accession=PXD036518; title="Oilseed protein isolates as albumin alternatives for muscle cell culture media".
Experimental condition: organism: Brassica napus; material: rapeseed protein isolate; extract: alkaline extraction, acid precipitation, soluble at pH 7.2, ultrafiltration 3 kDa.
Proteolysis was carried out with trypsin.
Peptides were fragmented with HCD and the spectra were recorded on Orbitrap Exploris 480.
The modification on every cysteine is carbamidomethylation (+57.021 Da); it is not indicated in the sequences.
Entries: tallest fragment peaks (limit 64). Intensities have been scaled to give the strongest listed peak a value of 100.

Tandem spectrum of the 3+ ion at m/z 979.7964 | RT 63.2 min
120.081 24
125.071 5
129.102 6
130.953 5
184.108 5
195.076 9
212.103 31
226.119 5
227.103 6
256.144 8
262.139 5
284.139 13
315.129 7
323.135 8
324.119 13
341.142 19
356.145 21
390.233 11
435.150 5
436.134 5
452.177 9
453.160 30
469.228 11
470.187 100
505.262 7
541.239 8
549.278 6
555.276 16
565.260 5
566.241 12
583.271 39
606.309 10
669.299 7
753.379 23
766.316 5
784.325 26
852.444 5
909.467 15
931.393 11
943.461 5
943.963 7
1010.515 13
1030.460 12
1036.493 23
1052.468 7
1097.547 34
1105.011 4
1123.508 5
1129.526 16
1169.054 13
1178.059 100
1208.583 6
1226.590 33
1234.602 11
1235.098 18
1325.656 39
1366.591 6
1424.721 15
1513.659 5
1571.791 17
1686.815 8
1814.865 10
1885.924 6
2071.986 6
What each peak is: 262.139 y2 +DK; 390.233 y3 +K; 505.262 y4 +D; 606.309 y5 +T; 753.379 y6 +F; 852.444 y7 +V; 909.467 y8 +G; 1010.515 y9 +T; 1097.547 y10 +S; 549.278 y10²⁺; 1226.590 y11 +E; 1325.656 y12 +V; 1424.721 y13 +V; 1571.791 y14 +F; 1686.815 y15 +D; 1814.865 y17 +GA; 1885.924 y18 +A; 943.461 y18²⁺; 2071.986 y20 +GE; 1036.493 y20²⁺; 1129.526 y21²⁺ +W; 1178.059 y22²⁺ +P; 1234.602 y23²⁺ +I; 212.103 b2 +NP; 341.142 b3 +E; 470.187 b4 +E; 583.271 b5 +I; 1052.468 b9; 1123.508 b10 +A; 1366.591 b13 +GAD; 1513.659 b14 +F; 129.102 y1-H2O; 1208.583 y11-H2O; 1169.054 y22-H2O²⁺; 195.076 b2-NH3; 323.135 b3-H2O; 324.119 b3-NH3; 452.177 b4-H2O; 453.160 b4-NH3; 565.260 b5-H2O; 566.241 b5-NH3; 184.108 a2; 555.276 a5; 227.103 int PE; 256.144 int PW-CO; 284.139 int PW; 315.129 int GEAG; 356.145 int PEE; 469.228 int PEEI; 541.239 int PWGEA; 120.081 Imm-F; 943.963 y18²⁺ 13C; 1235.098 y23²⁺ 13C
Top hit: NPEEIPWGEAGADFVVESTGVFTDKDK (0.99)
Chemical formula: C131H193N31O46
Calculated mass: 2936.3716 Da
Backbone bonds with an ion: 22 of 26
Stretches of unproven order: N1-P2, G8-E9, G11-A12, D26-K27